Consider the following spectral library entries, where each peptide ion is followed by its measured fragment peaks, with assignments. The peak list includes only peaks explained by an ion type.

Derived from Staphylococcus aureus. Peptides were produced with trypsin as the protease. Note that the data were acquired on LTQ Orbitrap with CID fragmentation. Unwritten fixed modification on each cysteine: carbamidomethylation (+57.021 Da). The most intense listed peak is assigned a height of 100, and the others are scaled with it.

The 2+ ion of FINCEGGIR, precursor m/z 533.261
175.119|2 <y1>,
233.165|25 <a2>,
261.160|14 <b2>,
275.081|2 <int(NC)>,
345.225|2 <y3>,
375.203|5 <b3>,
402.246|11 <y4>,
403.185|17 <y7++>,
459.727|4 <y8++>,
513.278|2 <y5-H2O>,
524.257|4 <p-H2O++>,
524.751|8 <p-NH3++>,
664.276|3 <b5>,
691.320|16 <y6>,
788.336|3 <y7-NH3>,
805.362|100 <y7>,
874.376|2 <b8-NH3>,
891.403|3 <b8>,
918.449|1 <y8>
Confidence: 0.99